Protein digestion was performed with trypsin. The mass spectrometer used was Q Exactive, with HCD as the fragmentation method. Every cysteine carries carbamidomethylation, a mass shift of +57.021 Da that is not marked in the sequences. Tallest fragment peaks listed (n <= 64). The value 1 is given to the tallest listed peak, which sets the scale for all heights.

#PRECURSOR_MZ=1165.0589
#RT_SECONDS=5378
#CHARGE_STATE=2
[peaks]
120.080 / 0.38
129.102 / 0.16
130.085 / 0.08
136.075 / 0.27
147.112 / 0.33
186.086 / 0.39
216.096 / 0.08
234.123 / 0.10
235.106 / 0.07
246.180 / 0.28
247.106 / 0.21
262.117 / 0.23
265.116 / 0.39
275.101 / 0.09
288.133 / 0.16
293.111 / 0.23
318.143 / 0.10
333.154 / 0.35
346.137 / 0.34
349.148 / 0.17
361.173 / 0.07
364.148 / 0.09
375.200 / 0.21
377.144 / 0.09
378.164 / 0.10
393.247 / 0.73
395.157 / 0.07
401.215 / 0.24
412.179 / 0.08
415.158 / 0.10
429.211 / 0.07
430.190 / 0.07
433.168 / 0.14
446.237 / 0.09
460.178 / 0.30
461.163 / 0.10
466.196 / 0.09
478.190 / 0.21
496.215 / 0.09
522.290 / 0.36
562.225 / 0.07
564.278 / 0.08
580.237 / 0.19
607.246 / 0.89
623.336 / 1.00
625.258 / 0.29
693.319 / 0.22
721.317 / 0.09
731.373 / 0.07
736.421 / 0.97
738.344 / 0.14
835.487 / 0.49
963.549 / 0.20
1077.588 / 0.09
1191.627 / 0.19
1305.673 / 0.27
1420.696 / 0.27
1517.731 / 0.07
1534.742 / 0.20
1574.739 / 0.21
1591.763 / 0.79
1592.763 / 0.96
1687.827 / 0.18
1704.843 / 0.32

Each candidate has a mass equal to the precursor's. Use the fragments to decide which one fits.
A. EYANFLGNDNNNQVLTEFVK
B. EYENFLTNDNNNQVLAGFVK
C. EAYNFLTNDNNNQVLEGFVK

Choice A (EYANFLGNDNNNQVLTEFVK).

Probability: 0.99
Peak identities: imm. F (120.08), y1-H2O (129.10), y1-NH3 (130.09), imm. Y (136.08), y1 (147.11), int(AN) (186.09), int(NF-CO) (234.12), int(YA) (235.11), y2 (246.18), int(NF) (262.12), a2 (265.12), b2-H2O (275.10), b2 (293.11), int(ANF) (333.15), b3-H2O (346.14), int(YAN) (349.15), b3 (364.15), int(NFL) (375.20), int(TEF) (378.16), y3 (393.25), int(ANFL) (446.24), b4-H2O (460.18), b4-NH3 (461.16), b4 (478.19), int(YANF) (496.22), y4 (522.29), b5-H2O (607.25), y5 (623.34), b5 (625.26), b6-NH3 (721.32), y6 (736.42), b6 (738.34), y7 (835.49), y8 (963.55), y9 (1077.59), y10 (1191.63), y11 (1305.67), y12 (1420.70), y13 (1534.74), y14-NH3 (1574.74), y14 (1591.76), y14 isotope (1592.76), y15-NH3 (1687.83), y15 (1704.84)